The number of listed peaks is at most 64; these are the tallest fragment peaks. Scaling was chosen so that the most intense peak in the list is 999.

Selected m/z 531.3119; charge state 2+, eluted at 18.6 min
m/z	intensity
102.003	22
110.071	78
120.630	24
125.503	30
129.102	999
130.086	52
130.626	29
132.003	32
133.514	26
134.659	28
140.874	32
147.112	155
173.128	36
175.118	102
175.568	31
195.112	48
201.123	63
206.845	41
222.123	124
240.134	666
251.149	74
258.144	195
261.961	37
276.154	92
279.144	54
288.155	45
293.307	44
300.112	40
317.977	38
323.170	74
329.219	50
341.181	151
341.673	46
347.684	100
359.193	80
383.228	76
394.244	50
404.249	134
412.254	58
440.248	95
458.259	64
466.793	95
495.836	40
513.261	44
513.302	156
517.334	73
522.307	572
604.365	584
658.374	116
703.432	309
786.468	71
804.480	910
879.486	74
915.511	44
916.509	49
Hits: {"EKTVSLKEK": 0.99}
Modified residues: none
Calculated monoisotopic mass: 1060.6128 Da
Precursor mass error: -3.4 ppm
Bonds covered: 8 of 8
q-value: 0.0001
Species: Flavobacterium johnsoniae
Precursor neutral mass: 1060.609 Da
Residues the ladder does not order: none
Annotation:
- y1-H2O+, 129.10
- y1-NH3+, 130.09
- y1+, 147.11
- internal TV-CO, 173.13
- internal TV, 201.12
- b2-H2O+, 240.13
- b2+, 258.14
- y2+, 276.15
- internal TVS, 288.16
- internal KTV, 329.22
- b3-H2O+, 341.18
- b3+, 359.19
- y3+, 404.25
- b4-H2O+, 440.25
- b4+, 458.26
- y8++, 466.79
- y4+, 517.33
- precursor-H2O++, 522.31
- y5+, 604.37
- b6+, 658.37
- y6+, 703.43
- b7+, 786.47
- y7+, 804.48
- b8+, 915.51
- b8+ M+1, 916.51

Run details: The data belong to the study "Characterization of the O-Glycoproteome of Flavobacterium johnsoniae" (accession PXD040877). Sample from Flavobacterium johnsoniae UW101. Sample conditions: strain: UW101; extract: SDS-PAGE gel bands, trypsin digest. Proteins were digested with trypsin. Instrument | Orbitrap Fusion Lumos.